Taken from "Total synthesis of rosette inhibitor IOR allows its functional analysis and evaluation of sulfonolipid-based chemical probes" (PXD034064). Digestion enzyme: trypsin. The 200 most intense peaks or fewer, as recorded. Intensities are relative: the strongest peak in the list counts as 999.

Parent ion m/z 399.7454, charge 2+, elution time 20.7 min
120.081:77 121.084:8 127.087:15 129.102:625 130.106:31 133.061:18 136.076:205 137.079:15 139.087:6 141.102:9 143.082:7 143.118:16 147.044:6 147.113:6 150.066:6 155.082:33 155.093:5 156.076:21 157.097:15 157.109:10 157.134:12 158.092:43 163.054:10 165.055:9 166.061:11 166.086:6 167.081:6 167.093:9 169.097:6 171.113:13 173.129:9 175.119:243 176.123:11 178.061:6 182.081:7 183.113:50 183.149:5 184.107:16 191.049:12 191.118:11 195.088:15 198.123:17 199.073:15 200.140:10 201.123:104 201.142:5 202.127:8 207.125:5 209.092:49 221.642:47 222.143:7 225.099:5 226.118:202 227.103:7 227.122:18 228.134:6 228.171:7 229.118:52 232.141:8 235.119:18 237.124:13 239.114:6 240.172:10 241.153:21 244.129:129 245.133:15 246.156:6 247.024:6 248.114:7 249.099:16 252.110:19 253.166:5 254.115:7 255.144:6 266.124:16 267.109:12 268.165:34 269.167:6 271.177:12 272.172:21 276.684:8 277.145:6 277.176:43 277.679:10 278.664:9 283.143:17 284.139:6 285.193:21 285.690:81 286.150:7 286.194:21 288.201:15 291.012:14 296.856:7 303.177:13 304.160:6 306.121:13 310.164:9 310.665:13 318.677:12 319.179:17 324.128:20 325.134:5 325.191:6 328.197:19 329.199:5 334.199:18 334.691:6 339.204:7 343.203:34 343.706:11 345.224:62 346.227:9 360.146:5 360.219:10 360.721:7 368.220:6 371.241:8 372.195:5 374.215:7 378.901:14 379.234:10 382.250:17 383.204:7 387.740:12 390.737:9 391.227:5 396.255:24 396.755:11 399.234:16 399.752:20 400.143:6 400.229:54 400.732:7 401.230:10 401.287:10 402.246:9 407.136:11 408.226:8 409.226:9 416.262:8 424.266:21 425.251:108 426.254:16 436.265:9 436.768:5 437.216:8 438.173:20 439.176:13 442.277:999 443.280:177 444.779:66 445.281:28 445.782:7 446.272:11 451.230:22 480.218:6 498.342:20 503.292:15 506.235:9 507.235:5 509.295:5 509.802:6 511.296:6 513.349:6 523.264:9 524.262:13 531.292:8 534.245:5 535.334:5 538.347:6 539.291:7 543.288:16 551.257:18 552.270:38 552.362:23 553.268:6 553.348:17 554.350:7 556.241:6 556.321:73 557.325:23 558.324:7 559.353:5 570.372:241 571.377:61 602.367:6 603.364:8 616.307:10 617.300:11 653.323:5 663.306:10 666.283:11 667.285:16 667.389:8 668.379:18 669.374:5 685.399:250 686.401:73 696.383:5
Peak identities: 175.119 y1, 288.201 y2, 345.224 y3, 442.277 y4, 221.642 y4++, 570.372 y5, 285.690 y5++, 685.399 y6, 343.203 y6++, 229.118 b2, 157.109 y1-H2O, 158.092 y1-NH3, 271.177 y2-NH3, 328.197 y3-NH3, 424.266 y4-H2O, 425.251 y4-NH3, 553.348 y5-NH3, 277.176 y5-NH3++, 667.389 y6-H2O, 668.379 y6-NH3, 334.199 y6-H2O++, 334.691 y6-NH3++, 339.204 b3-H2O, 201.123 a2, 390.737 precursor-H2O++, 391.227 precursor-NH3++, 127.087 PG-CO internal, 143.118 GL-CO internal, 155.082 PG internal, 171.113 GL internal, 244.129 DK internal, 268.165 PGL internal, 176.123 y1 iso1, 202.127 a2 iso1, 222.143 y4++ iso1, 245.133 DK internal iso1, 269.167 PGL internal iso1, 277.679 y5-NH3++ iso1, 286.194 y5++ iso1, 329.199 y3-NH3 iso1, 343.706 y6++ iso1, 346.227 y3 iso1, 426.254 y4-NH3 iso1, 443.280 y4 iso1, 554.350 y5-NH3 iso1, 571.377 y5 iso1, 686.401 y6 iso1
Peptide call: IDKPGLR (confidence 99%)
Mods: none; Theoretical neutral mass: 797.4759 Da; Error: +0.4 ppm; Share of listed intensity explained: 52%; Bonds covered: 6 of 6; Protein match: Xaa-Pro dipeptidase (PTSG_03173, F2U4F7); Neutral mass: 797.476 Da; Order not fixed by the main ion series: none